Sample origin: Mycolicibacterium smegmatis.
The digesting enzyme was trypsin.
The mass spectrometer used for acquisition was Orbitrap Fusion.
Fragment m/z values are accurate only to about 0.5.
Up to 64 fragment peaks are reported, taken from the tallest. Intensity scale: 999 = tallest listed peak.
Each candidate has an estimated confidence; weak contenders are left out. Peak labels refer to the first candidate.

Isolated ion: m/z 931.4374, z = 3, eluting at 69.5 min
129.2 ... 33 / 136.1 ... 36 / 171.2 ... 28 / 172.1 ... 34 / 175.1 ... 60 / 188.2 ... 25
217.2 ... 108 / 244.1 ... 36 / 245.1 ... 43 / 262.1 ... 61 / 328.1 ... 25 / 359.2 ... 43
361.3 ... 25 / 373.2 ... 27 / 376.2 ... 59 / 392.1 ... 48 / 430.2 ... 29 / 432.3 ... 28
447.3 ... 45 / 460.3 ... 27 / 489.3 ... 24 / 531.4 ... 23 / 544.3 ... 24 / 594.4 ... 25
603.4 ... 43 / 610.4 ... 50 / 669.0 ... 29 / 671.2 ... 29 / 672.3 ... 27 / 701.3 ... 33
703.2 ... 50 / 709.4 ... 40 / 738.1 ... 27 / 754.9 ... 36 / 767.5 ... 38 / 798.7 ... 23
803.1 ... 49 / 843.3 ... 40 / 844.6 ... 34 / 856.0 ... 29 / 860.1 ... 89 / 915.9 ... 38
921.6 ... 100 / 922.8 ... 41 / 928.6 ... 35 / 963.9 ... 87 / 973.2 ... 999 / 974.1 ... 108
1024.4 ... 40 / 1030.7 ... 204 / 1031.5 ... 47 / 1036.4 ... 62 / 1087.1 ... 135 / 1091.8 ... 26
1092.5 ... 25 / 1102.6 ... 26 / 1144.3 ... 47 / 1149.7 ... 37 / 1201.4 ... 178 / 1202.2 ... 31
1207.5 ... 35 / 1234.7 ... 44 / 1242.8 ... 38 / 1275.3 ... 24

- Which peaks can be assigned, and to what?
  {"y1 +R": 175.1, "y5": 447.3, "y6 +Y": 610.4, "y7 +V": 709.4, "y9 +LV": 921.6, "y14++": 767.5, "y15++ +A": 803.1, "y16++ +N": 860.1, "y18++ +PE": 973.2, "y19++ +D": 1030.7, "y20++ +L": 1087.1, "y21++ +N": 1144.3, "y22++ +N": 1201.4, "b2 +ML": 245.1, "b3 +M[+15.9949]": 392.1, "y4-NH3": 373.2, "y18-H2O++": 963.9, "b4-NH3": 489.3, "a2": 217.2, "imm. Y": 136.1}

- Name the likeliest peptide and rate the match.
  MLM[+15.9949]NNLDPENAERPDDLVVYGGTGR 95% or M[+15.9949]LMNNLDPENAERPDDLVVYGGTGR 5%
The site of the modification is ambiguous.